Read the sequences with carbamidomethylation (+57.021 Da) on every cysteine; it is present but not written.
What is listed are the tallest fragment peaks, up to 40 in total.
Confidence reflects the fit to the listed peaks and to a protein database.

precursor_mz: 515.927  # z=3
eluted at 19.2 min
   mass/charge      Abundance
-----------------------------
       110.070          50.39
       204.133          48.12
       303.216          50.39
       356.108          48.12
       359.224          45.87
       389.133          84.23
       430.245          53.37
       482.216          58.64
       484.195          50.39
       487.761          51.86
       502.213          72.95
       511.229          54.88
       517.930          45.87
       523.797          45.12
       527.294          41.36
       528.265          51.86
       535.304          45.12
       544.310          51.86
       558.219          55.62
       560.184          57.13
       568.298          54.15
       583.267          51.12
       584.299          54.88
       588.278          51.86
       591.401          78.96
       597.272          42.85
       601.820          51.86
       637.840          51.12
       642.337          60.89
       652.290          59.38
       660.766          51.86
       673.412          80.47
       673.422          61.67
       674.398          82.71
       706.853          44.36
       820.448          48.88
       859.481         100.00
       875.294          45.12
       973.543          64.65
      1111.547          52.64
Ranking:
* ASDADLNWNNLKGK	60%
Marked peaks:
| m/z | ion |
|---|---|
| 204.133 | y2 |
| 673.412 | y6 |
| 859.481 | y7 |
| 430.245 | y7 2+ |

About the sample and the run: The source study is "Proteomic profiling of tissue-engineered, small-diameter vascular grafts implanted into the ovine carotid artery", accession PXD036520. The sample was prepared from Ovis aries. The digesting enzyme was trypsin. Measured on timsTOF Pro.